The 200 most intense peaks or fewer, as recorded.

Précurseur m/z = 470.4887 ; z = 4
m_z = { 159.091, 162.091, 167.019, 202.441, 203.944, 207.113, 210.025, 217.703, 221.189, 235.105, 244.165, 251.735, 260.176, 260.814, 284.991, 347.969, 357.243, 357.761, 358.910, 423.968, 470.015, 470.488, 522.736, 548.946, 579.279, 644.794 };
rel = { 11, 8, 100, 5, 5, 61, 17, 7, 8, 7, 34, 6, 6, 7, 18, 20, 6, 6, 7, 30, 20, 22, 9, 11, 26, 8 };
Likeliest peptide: SFSGLHGPDGHWIMLPK
Probability correct: 0.60
Neutral mass: 1877.926 Da
Annotation: 159.091 -> imm W | 207.113 -> a2 | 235.105 -> b2 | 244.165 -> y2 | 357.243 -> y3 | 470.488 -> precursor⁴⁺ | 548.946 -> y15³⁺

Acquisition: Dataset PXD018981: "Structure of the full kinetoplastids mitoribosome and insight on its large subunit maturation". The study's record names Leishmania tarentolae and Trypanosoma cruzi cruzi. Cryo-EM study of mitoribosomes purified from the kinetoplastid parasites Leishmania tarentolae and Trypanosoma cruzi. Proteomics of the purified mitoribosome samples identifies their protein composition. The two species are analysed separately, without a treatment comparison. Cleavage enzyme: trypsin. Acquisition instrument: Q Exactive.